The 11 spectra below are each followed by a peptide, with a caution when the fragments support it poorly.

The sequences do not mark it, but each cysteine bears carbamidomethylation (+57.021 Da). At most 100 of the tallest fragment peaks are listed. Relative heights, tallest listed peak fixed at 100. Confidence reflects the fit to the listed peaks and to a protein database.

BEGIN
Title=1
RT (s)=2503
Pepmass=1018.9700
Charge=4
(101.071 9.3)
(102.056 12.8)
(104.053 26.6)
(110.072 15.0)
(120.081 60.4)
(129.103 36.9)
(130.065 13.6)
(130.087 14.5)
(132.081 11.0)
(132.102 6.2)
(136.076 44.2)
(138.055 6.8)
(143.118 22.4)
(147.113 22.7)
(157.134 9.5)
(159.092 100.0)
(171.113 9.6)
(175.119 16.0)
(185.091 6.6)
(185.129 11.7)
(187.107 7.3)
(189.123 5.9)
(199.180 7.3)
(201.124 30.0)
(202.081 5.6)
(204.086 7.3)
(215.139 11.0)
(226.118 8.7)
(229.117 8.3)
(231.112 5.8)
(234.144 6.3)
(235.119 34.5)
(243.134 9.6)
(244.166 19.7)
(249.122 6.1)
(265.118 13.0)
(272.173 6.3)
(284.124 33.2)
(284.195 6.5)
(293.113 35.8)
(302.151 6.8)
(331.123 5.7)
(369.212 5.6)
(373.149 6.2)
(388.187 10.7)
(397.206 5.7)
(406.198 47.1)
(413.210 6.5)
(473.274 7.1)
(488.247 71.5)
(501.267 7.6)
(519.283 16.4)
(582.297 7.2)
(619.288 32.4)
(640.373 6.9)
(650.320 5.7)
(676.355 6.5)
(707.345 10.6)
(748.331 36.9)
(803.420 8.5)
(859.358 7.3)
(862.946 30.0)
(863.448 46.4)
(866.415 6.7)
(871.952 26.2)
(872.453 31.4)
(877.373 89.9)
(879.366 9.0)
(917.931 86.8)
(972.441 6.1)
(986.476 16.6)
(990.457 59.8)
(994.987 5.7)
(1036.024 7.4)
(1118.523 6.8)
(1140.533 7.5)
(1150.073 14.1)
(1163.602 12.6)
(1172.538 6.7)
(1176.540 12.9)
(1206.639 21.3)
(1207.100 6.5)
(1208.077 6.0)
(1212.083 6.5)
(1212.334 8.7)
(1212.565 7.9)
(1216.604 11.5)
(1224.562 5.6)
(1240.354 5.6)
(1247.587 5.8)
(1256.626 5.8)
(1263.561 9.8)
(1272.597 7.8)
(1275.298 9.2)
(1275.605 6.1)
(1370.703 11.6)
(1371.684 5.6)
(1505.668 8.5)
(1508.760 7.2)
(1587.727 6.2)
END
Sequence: EYLIMGLDGATYDLEGHPQYLLDSN(+0.98)SWIEEMPSER
Est. probability: 0.45
Not ruled out: EYLIMGLDGATYDLEGHPQ(+0.98)YLLDSNSWIEEMPSER, probability 0.40; EYLIMGLDGATYDLEGHPQYLLDSNSWIEEMPSER via the M+1 peak, probability 0.05
Peak identities, taking the likeliest candidate: 175.119 y1; 488.247 y4; 619.288 y5; 748.331 y6; 877.373 y7; 990.457 y8; 1176.540 y9; 1263.561 y10; 1505.668 y25++; 293.113 b2; 406.198 b3; 519.283 b4; 650.320 b5; 707.345 b6; 859.358 y7-H2O; 972.441 y8-H2O; 388.187 b3-H2O; 501.267 b4-H2O; 102.056 a1; 265.118 a2; 143.118 internal GL-CO; 171.113 internal GL; 185.091 internal PS; 201.124 internal LD-CO; 215.139 internal LE-CO; 226.118 internal PQ; 229.117 internal LD; 235.119 internal HP; 243.134 internal LE; 302.151 internal IMG; 101.071 imm Q; 104.053 imm M; 110.072 imm H; 136.076 imm Y; 159.092 imm W

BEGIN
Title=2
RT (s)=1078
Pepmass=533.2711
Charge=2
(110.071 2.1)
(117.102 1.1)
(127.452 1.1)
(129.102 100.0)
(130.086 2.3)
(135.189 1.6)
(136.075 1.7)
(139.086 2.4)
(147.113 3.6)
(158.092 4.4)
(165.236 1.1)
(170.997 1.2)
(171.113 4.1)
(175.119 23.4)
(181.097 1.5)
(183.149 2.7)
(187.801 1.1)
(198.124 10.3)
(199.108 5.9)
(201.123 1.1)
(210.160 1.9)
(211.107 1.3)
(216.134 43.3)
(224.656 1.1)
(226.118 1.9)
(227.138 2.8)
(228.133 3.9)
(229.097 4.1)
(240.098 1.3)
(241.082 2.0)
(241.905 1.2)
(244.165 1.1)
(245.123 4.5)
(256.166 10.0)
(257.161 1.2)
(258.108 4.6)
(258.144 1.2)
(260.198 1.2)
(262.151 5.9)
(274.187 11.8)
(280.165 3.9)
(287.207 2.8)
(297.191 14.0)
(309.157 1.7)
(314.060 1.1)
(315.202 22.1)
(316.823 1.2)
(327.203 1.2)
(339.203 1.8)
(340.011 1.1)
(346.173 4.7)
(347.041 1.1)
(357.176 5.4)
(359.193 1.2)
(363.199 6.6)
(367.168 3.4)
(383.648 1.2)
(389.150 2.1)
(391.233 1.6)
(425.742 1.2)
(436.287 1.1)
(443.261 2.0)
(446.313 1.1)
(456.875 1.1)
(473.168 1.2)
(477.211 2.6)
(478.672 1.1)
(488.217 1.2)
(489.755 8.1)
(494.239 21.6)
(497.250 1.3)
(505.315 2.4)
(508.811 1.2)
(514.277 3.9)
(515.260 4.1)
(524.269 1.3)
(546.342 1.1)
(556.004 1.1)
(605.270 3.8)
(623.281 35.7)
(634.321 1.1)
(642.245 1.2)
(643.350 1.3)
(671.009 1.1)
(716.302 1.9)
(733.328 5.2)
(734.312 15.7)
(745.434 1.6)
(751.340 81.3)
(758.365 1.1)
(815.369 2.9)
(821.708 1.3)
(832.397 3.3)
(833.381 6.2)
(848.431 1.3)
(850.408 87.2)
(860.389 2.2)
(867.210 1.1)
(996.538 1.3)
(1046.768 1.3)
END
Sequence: SKVQEMTSR
Est. probability: 0.99
Not ruled out: -
Precursor error: -0.7 ppm
Intensity explained: 66%
Peak identities: 175.119 y1; 262.151 y2; 363.199 y3; 494.239 y4; 623.281 y5; 751.340 y6; 850.408 y7; 489.755 y8++; 216.134 b2; 315.202 b3; 443.261 b4; 158.092 y1-NH3; 245.123 y2-NH3; 346.173 y3-NH3; 477.211 y4-NH3; 605.270 y5-H2O; 733.328 y6-H2O; 734.312 y6-NH3; 367.168 y6-H2O++; 832.397 y7-H2O; 833.381 y7-NH3; 198.124 b2-H2O; 199.108 b2-NH3; 297.191 b3-H2O; 287.207 a3; 524.269 precursor-H2O++; 228.133 internal VQ; 240.098 internal QE-H2O; 258.108 internal QE; 357.176 internal VQE; 389.150 internal QEM; 488.217 internal VQEM

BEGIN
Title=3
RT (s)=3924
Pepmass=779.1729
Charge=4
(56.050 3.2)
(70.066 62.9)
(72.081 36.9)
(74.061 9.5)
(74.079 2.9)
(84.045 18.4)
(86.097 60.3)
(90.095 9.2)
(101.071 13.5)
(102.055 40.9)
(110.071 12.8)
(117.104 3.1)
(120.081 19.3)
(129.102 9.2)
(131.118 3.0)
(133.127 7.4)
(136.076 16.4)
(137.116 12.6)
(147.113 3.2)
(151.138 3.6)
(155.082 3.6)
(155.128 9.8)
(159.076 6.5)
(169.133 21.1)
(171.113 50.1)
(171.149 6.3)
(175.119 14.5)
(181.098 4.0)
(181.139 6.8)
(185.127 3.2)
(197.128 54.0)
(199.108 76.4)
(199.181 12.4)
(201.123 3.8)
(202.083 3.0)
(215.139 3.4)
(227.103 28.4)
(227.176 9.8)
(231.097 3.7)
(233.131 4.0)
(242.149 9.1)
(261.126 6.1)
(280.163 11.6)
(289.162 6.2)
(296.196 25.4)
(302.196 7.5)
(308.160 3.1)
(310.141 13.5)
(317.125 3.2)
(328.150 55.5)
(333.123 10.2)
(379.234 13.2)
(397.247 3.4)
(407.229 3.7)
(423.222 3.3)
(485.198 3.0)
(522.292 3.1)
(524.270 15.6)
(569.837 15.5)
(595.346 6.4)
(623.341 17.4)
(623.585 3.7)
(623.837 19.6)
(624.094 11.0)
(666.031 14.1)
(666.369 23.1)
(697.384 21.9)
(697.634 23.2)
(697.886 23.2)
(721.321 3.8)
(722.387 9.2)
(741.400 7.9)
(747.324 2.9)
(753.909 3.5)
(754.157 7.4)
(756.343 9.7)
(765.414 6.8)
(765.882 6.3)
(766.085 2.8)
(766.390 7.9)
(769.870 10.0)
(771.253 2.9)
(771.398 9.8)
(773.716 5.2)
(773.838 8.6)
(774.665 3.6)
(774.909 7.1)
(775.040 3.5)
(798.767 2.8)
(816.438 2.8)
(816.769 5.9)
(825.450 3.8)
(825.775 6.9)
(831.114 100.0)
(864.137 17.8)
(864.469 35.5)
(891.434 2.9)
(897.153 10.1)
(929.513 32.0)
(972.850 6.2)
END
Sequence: TPEPVVPTAPELRPSTSTDRPVTPKPTSR
Est. probability: 0.90
Not ruled out: -
Precursor error: +3.5 ppm
Intensity explained: 70%
Peak identities: 175.119 y1; 569.837 y10++; 666.031 y18+++; 741.400 y20+++; 798.767 y22+++; 831.114 y23+++; 864.137 y24+++; 897.153 y25+++; 929.513 y26+++; 697.384 y26++++; 753.909 y28++++; 199.108 b2; 328.150 b3; 524.270 b5; 623.341 b6; 181.098 b2-H2O; 310.141 b3-H2O; 74.061 a1; 171.113 a2; 595.346 a6; 774.665 precursor-H2O++++; 774.909 precursor-NH3++++; 169.133 internal PV-CO; 197.128 internal PV; 201.123 internal VT; 227.103 internal PE; 296.196 internal PVV; 397.247 internal VVPT; 423.222 internal PEPV; 522.292 internal PEPVV; 70.066 imm P; 72.081 imm V; 84.045 imm E-H2O; 86.097 imm L/I; 102.055 imm E; 666.369 y18+++ iso1; 697.634 y26++++ iso1; 697.886 y26++++ iso2; 754.157 y28++++ iso1; 864.469 y24+++ iso1

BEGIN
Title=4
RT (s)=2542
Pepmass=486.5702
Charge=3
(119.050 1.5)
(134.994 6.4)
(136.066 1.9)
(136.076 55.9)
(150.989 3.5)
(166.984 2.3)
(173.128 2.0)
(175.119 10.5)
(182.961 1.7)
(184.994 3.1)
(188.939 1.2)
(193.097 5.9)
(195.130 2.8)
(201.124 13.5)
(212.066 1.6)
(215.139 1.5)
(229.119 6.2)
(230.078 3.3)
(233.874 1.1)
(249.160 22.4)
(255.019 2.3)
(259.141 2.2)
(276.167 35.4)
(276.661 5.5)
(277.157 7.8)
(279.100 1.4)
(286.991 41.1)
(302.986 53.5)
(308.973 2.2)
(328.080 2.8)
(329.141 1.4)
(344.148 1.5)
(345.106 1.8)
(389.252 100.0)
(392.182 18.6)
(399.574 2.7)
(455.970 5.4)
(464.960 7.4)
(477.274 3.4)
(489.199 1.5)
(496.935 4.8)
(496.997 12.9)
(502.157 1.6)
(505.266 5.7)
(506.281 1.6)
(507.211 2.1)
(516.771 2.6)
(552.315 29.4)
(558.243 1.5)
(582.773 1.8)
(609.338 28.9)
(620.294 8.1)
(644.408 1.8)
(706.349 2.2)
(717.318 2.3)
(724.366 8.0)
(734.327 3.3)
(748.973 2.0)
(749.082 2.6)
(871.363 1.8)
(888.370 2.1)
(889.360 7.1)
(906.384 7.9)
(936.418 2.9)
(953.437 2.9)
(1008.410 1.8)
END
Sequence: LYDLDNDGYITR
Est. probability: 0.99
Not ruled out: -
Precursor error: +3.7 ppm
Intensity explained: 67%
Peak identities: 175.119 y1; 276.167 y2; 389.252 y3; 195.130 y3++; 552.315 y4; 276.661 y4++; 609.338 y5; 724.366 y6; 953.437 y8; 277.157 b2; 392.182 b3; 505.266 b4; 620.294 b5; 906.384 b8; 706.349 y6-H2O; 936.418 y8-NH3; 717.318 b6-NH3; 888.370 b8-H2O; 889.360 b8-NH3; 249.160 a2; 477.274 a4; 201.124 internal DL-CO; 215.139 internal IT; 229.119 internal DL; 230.078 internal DN; 279.100 internal YD; 344.148 internal DLD; 345.106 internal DND; 507.211 internal YDLD; 136.076 imm Y

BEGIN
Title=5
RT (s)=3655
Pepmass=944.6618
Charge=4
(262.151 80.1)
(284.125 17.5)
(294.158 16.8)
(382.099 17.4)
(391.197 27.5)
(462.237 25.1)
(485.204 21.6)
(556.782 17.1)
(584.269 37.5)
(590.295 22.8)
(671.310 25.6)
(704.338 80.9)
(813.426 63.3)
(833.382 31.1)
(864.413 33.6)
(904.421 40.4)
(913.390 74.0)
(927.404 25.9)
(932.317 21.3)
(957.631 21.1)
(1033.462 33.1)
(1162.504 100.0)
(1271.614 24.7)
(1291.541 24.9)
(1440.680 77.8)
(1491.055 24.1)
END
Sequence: AKQEPEVN(+0.98)GGSGDAVPSGNEVSENMEEEAENQAESR
Est. probability: 0.80
Not ruled out: AKQ(+0.98)EPEVNGGSGDAVPSGNEVSENMEEEAENQAESR, probability 0.10
Peak identities, taking the likeliest candidate: 262.151 y2; 391.197 y3; 462.237 y4; 590.295 y5; 704.338 y6; 833.382 y7; 904.421 y8; 1033.462 y9; 1162.504 y10; 1291.541 y11; 671.310 b14++; 1440.680 b15; 485.204 internal PSGNE; 584.269 internal PSGNEV

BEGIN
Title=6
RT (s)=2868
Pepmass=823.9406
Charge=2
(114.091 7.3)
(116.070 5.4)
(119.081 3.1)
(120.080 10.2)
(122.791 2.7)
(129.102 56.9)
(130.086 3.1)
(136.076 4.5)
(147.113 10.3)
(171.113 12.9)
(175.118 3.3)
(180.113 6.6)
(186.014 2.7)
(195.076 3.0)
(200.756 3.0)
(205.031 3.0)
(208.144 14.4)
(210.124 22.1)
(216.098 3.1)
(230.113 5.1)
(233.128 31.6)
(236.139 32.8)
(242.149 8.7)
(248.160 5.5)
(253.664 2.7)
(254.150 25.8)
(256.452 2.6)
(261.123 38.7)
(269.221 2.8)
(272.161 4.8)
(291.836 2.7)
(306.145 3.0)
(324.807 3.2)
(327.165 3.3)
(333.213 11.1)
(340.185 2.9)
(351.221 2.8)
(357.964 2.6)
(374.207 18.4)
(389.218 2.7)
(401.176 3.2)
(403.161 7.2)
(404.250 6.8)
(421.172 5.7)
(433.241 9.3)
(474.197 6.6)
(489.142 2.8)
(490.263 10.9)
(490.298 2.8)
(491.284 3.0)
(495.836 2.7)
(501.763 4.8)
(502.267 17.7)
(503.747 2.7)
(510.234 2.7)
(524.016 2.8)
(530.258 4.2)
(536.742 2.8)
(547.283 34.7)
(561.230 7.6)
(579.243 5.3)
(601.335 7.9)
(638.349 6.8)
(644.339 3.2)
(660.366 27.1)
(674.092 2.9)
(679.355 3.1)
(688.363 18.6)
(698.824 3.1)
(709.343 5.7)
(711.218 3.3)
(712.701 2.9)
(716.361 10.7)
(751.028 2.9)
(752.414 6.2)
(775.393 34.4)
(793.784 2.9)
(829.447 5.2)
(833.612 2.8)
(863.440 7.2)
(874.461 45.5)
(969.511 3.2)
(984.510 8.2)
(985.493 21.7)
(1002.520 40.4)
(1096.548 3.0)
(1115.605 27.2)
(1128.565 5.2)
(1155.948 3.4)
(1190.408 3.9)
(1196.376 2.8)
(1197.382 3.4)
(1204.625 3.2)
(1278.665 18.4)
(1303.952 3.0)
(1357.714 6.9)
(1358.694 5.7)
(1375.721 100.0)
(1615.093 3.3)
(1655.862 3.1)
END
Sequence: (+42.01)-TKPYIQVDIGGGQTK
Est. probability: 0.98
Not ruled out: -
Precursor error: -0.5 ppm
Intensity explained: 70%
Peak identities: 147.113 y1; 248.160 y2; 433.241 y4; 490.263 y5; 547.283 y6; 660.366 y7; 775.393 y8; 874.461 y9; 1002.520 y10; 501.763 y10++; 1115.605 y11; 1278.665 y12; 1375.721 y13; 688.363 y13++; 752.414 y14++; 272.161 b2; 129.102 y1-H2O; 130.086 y1-NH3; 530.258 y6-NH3; 984.510 y10-H2O; 985.493 y10-NH3; 1357.714 y13-H2O; 1358.694 y13-NH3; 679.355 y13-H2O++; 254.150 b2-H2O; 969.511 b8-H2O; 116.070 a1; 171.113 internal IG; 230.113 internal QT; 233.128 internal PY-CO; 242.149 internal IQ; 261.123 internal PY; 374.207 internal PYI; 389.218 internal KPY; 502.267 internal PYIQ; 601.335 internal PYIQV; 716.361 internal PYIQVD; 136.076 imm Y

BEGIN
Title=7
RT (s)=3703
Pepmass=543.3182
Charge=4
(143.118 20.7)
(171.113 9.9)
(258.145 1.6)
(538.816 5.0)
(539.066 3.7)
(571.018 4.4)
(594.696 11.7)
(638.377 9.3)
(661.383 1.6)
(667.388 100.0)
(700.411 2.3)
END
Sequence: AVSMASAARELVIQRLSLVR
Est. probability: 0.90
Not ruled out: -
Precursor error: +1.0 ppm
Intensity explained: 99%
Peak identities: 571.018 y15+++; 594.696 y16+++; 638.377 y17+++; 667.388 y18+++; 700.411 y19+++; 171.113 b2; 258.145 b3; 143.118 a2; 538.816 precursor-H2O++++; 539.066 precursor-NH3++++

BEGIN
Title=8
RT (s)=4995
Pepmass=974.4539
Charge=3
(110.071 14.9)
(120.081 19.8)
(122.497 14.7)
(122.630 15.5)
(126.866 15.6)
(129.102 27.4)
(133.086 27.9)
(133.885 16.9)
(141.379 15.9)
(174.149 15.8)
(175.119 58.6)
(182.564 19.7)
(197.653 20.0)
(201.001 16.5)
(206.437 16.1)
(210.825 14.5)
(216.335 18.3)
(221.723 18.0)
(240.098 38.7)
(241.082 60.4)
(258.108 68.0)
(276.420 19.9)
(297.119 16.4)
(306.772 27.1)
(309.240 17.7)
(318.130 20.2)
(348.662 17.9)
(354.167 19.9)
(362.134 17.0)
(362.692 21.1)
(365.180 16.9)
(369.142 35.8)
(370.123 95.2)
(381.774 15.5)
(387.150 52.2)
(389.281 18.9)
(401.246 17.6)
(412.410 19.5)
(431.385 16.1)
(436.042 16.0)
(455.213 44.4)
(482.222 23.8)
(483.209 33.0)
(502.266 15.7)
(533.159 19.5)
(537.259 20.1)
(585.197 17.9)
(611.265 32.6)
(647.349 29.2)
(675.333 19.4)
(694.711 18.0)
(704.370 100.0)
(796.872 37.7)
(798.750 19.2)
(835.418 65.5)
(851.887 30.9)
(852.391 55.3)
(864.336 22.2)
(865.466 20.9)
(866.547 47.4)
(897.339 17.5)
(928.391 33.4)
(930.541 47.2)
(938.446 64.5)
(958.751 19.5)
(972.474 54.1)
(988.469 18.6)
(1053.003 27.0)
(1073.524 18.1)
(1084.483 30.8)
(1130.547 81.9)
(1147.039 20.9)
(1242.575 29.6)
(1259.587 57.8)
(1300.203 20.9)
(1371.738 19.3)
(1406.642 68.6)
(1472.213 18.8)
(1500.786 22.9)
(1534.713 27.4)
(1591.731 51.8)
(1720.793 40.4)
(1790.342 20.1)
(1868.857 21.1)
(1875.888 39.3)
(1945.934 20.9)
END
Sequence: QEELESTEVGVQGGAFEGTHMGPFVER via the M+1 peak
Est. probability: 0.90
Not ruled out: -
Intensity explained: 55%
Peak identities: 175.119 y1; 647.349 y5; 704.370 y6; 835.418 y7; 972.474 y8; 1073.524 y9; 537.259 y9++; 1130.547 y10; 1259.587 y11; 1406.642 y12; 1534.713 y14; 1591.731 y15; 1875.888 y18; 938.446 y18++; 258.108 b2; 387.150 b3; 1242.575 y11-NH3; 851.887 y16-NH3++; 240.098 b2-H2O; 241.082 b2-NH3; 369.142 b3-H2O; 370.123 b3-NH3; 482.222 b4-H2O; 483.209 b4-NH3; 611.265 b5-H2O; 928.391 b8-H2O; 1084.483 b10-H2O; 318.130 internal EST; 110.071 imm H; 120.081 imm F; 852.391 y16-NH3++ iso1

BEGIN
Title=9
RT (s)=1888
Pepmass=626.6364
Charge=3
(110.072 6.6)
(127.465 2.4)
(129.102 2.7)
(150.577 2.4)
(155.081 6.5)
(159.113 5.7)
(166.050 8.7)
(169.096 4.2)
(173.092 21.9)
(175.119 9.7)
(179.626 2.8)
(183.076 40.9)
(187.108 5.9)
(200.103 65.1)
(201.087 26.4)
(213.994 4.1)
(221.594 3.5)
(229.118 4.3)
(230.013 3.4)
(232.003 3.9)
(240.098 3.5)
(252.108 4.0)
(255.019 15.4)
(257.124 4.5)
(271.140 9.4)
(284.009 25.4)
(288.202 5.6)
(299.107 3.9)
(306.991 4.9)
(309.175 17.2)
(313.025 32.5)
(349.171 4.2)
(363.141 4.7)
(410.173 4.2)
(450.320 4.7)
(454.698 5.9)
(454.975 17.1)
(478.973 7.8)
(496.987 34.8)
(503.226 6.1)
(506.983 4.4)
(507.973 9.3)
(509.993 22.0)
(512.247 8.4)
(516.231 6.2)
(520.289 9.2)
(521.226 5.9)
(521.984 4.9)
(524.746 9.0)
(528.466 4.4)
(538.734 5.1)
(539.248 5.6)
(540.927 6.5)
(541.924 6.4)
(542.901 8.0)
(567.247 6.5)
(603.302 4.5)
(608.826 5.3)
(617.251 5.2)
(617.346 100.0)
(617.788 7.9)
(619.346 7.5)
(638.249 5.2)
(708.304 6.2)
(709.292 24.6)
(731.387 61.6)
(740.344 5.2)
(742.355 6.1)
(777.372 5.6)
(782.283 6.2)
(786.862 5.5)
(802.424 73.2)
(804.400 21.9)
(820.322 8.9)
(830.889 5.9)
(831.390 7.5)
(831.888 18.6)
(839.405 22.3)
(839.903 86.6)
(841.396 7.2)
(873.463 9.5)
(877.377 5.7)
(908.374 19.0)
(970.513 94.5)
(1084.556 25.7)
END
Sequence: AQAEQQ(+0.98)HNPAANPTMIR
Est. probability: 0.50
Not ruled out: AQAEQ(+0.98)QHNPAANPTMIR, probability 0.45
Peak identities, taking the likeliest candidate: 175.119 y1; 288.202 y2; 520.289 y4; 617.346 y5; 309.175 y5++; 731.387 y6; 802.424 y7; 873.463 y8; 970.513 y9; 1084.556 y10; 839.903 y15++; 200.103 b2; 271.140 b3; 454.698 b8++; 503.226 b9++; 538.734 b10++; 830.889 y15-H2O++; 831.390 y15-NH3++; 183.076 b2-NH3; 169.096 internal PA; 173.092 internal AE-CO; 201.087 internal AE; 252.108 internal HN; 257.124 internal AAN; 110.072 imm H

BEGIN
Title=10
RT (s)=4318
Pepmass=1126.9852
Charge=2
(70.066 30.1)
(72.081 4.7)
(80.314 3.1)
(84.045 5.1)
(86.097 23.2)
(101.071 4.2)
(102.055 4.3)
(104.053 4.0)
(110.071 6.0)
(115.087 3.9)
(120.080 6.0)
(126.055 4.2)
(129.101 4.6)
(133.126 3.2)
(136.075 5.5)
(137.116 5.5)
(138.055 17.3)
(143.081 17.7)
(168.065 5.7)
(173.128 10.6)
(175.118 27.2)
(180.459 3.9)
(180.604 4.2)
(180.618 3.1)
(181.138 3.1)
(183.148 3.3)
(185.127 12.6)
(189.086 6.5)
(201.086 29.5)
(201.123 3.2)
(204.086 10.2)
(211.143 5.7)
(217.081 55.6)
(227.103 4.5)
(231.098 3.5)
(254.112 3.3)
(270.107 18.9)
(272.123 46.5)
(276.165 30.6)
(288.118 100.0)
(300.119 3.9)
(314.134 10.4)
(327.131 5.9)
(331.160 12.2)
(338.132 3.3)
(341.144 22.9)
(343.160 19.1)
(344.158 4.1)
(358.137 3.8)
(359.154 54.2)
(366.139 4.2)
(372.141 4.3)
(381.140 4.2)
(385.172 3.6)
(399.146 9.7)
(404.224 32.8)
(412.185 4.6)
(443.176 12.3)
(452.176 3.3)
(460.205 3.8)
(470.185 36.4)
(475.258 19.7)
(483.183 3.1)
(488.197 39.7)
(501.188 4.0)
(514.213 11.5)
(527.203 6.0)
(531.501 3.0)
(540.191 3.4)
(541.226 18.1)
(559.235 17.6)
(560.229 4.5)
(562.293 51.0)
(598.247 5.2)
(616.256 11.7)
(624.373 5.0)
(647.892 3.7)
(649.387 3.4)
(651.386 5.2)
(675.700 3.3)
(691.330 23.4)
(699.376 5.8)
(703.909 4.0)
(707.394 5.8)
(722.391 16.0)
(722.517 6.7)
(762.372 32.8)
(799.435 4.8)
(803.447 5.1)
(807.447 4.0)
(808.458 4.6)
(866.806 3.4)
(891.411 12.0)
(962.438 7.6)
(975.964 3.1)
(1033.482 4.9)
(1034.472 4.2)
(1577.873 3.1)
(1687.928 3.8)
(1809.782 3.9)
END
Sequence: SEAAEAGN(+0.98)GAETMAAEAESAQTR
Est. probability: 0.98
Not ruled out: -
Precursor error: +2.6 ppm
Intensity explained: 66%
Peak identities: 175.118 y1; 276.165 y2; 404.224 y3; 475.258 y4; 562.293 y5; 691.330 y6; 762.372 y7; 891.411 y8; 1033.482 y10; 217.081 b2; 288.118 b3; 359.154 b4; 488.197 b5; 559.235 b6; 616.256 b7; 270.107 b3-H2O; 341.144 b4-H2O; 470.185 b5-H2O; 541.226 b6-H2O; 598.247 b7-H2O; 189.086 a2; 331.160 a4; 460.205 a5; 115.087 internal AA-CO; 143.081 internal AA; 201.086 internal EA; 231.098 internal ET; 254.112 internal EAA-H2O; 272.123 internal EAA; 343.160 internal AAEA; 84.045 imm E-H2O; 101.071 imm Q; 102.055 imm E; 104.053 imm M

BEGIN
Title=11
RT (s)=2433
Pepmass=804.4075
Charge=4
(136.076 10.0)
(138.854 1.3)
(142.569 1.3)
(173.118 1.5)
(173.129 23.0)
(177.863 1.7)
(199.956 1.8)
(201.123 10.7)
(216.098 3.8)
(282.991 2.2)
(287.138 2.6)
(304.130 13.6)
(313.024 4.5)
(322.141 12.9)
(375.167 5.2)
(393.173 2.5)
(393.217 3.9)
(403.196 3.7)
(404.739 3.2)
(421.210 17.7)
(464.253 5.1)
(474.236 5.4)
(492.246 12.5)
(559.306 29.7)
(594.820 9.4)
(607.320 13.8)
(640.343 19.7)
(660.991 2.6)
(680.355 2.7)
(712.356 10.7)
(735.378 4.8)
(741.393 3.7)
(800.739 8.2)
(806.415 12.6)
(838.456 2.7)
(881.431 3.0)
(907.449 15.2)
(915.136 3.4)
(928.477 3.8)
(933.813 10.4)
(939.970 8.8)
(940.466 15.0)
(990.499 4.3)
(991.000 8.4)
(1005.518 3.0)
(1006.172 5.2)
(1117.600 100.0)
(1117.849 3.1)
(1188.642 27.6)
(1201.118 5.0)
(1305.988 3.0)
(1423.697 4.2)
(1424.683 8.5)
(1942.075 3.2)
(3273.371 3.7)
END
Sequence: SLSQGTQLPSHVTPTTGVPTM(+15.99)SLHTPPSPSR
Est. probability: 0.90
Not ruled out: -
Precursor error: -2.5 ppm
Intensity explained: 27%
Peak identities: 640.343 y6; 741.393 y7; 1423.697 y13; 712.356 y13++; 939.970 y18++; 990.499 y19++; 800.739 y23+++; 933.813 y27+++; 1005.518 y29+++; 201.123 b2; 680.355 y13-CH4SO++; 173.129 a2; 287.138 internal QGT; 940.466 y18++ iso1; 991.000 y19++ iso1

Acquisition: Sample species: Homo sapiens. Digestion: trypsin. Peptide fragmentation: HCD.